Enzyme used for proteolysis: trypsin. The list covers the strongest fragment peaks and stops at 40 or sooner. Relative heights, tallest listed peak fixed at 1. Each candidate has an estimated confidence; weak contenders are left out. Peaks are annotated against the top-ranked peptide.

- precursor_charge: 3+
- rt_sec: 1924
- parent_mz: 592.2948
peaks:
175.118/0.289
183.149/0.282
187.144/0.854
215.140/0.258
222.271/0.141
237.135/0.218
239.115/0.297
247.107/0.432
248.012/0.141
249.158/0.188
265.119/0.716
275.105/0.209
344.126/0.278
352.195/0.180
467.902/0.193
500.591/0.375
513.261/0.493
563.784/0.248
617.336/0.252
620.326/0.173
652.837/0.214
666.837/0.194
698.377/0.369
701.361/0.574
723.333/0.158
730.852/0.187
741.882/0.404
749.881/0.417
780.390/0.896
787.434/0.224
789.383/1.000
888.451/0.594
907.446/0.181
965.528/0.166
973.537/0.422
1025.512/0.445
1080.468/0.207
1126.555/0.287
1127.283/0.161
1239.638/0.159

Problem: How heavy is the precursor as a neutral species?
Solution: Computed: 1773.863 Da. Method: (m/z − 1.00728) × 3.

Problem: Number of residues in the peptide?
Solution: The peptide has 16 residues.

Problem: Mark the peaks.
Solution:
175.118  y1
187.144  int. IT-CO
215.140  int. IT
237.135  int. HV
239.115  int. TH
265.119  a2
275.105  b2-H2O
352.195  int. ITH
513.261  y9²⁺
563.784  y10²⁺
617.336  y5
620.326  y11²⁺
698.377  y13²⁺
741.882  y14²⁺
789.383  y7
888.451  y8
1025.512  y9
1126.555  y10
1239.638  y11

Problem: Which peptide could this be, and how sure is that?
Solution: EYSGVITHVGDNLTNR
P(correct): 99%
Close rivals: n/a

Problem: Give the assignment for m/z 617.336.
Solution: The peak at m/z 617.336 belongs to y5, i.e. the last 5 residues (NLTNR), charge 1+.